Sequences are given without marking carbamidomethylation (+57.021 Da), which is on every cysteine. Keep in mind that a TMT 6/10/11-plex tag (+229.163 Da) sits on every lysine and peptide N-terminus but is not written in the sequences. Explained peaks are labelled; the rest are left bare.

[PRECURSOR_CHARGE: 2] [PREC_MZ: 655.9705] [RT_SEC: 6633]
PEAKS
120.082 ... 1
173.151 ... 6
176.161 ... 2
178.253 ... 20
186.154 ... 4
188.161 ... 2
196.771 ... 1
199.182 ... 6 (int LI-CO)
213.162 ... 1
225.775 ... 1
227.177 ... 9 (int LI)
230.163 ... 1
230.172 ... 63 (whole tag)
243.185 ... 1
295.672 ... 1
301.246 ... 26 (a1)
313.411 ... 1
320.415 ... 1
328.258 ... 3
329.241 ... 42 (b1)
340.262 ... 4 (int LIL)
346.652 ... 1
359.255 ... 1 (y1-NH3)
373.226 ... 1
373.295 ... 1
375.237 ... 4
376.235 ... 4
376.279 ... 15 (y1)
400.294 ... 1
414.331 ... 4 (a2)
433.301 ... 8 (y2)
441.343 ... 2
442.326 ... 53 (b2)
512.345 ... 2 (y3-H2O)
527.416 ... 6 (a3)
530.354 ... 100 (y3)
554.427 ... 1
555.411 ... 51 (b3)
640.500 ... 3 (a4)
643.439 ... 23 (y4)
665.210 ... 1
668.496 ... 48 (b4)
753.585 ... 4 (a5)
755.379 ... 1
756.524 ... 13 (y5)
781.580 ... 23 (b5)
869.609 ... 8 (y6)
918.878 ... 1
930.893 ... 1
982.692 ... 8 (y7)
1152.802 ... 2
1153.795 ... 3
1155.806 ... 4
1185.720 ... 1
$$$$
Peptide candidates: {"VLILLPGK": 0.99}
Modifications: only the fixed ones
Chemical formula: C58[13C]8H117N11[15N]2O13
Mass error: +12.3 ppm
Cleavages seen: 7 of 7
From protein: AMP-dependent synthetase/ligase domain-containing protein (Dhaf_3140, B8G0A2)

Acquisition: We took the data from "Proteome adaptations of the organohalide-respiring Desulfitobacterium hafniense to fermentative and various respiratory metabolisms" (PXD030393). The sample originates from Desulfitobacterium hafniense DCB-2. Digest: trypsin. Instrument and fragmentation method: Orbitrap Fusion Lumos, HCD.